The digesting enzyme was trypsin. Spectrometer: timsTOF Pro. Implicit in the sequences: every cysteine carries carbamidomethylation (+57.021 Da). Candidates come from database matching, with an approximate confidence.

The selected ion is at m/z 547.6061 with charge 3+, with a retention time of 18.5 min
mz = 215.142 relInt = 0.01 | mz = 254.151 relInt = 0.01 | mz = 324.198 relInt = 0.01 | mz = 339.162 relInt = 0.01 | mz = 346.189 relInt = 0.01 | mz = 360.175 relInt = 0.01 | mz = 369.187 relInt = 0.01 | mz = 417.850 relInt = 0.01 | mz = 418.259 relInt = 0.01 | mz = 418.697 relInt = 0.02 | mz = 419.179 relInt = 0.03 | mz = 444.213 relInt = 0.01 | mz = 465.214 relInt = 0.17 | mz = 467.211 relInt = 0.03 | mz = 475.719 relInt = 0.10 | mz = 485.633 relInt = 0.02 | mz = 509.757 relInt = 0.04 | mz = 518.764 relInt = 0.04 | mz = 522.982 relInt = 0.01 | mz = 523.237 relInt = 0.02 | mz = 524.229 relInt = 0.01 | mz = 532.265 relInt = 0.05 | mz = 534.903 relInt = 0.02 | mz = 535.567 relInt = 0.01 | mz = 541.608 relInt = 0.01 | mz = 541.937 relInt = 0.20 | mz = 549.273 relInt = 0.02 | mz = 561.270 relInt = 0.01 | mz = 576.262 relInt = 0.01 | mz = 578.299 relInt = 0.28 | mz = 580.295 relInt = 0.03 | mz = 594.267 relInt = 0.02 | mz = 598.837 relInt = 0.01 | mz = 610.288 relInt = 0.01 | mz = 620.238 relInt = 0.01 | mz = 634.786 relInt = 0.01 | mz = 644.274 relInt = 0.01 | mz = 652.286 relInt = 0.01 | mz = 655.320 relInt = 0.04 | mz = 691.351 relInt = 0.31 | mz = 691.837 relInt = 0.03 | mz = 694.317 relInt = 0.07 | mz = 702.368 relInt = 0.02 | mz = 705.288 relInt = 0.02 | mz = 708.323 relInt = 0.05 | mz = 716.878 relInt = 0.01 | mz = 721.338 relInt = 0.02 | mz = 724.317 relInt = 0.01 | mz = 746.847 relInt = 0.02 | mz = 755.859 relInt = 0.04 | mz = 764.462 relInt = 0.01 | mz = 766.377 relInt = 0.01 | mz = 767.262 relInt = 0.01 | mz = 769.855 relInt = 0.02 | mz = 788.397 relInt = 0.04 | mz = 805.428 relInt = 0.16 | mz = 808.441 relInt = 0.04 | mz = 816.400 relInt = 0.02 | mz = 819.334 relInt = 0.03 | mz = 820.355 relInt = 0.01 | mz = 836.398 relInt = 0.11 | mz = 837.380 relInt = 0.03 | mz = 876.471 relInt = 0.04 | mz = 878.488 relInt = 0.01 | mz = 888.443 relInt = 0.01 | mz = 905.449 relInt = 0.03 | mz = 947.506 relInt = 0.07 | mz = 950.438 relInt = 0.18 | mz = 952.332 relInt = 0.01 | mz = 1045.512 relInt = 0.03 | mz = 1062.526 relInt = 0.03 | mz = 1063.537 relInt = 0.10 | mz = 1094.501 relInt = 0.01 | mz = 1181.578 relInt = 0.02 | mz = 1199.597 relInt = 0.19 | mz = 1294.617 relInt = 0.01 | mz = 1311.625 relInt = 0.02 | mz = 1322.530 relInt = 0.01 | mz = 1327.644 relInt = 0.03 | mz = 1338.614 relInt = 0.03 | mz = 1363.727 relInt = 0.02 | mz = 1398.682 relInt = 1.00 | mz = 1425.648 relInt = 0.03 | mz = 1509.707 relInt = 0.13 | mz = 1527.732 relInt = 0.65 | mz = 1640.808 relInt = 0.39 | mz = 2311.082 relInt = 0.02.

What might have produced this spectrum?
LEAQHDAANLLCGTK
Certainty: very strong, 99%

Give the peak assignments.
215.142: a2+
346.189: y6++
418.697: b8++
465.214: y4+
467.211: b9-NH3++
475.719: b9++
532.265: b10++
541.608: precursor-H2O+++
541.937: precursor-NH3+++
561.270: b5-H2O+
578.299: y5+
580.295: b11-NH3++
655.320: y12-H2O++
694.317: b6+
755.859: y14-NH3++
788.397: y7-NH3+
805.428: y7+
836.398: b8+
876.471: y8+
947.506: y9+
950.438: b9+
1045.512: b10-H2O+
1062.526: y10+
1063.537: b10+
1181.578: y11-H2O+
1199.597: y11+
1327.644: y12+
1398.682: y13+
1509.707: y14-H2O+
1527.732: y14+
1640.808: precursor+

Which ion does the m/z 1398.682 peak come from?
m/z 1398.682: y13+, the last 13 residues (AQHDAANLLCGTK), charge 1+.